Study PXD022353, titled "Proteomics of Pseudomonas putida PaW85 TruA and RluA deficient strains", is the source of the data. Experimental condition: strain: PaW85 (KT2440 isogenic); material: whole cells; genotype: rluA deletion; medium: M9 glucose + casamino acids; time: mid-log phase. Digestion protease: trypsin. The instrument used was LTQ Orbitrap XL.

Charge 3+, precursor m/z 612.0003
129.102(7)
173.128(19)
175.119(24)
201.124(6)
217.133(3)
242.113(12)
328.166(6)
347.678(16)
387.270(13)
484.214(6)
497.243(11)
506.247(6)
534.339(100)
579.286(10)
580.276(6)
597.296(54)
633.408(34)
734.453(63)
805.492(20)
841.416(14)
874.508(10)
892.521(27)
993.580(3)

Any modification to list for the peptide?
No, none.

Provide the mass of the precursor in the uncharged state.
Applying (m/z − 1.00728) × 3 yields 1832.979 Da.

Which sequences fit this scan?
#1 LPNNSAPFTSATVFIVR (confident)

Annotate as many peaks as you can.
m/z 173.128: internal-TV-28
m/z 175.119: y1
m/z 201.124: internal-TV
m/z 387.270: y3
m/z 484.214: internal-PNNSA
m/z 534.339: y4
m/z 579.286: b6-18
m/z 580.276: b6-17
m/z 597.296: b6
m/z 633.408: y5
m/z 734.453: y6
m/z 805.492: y7
m/z 841.416: b8
m/z 874.508: y8-18
m/z 892.521: y8
m/z 993.580: y9

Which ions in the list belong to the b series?
b6 and b8.

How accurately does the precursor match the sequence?
The m/z should be 612.0001 in theory, so the error is +0.3 ppm.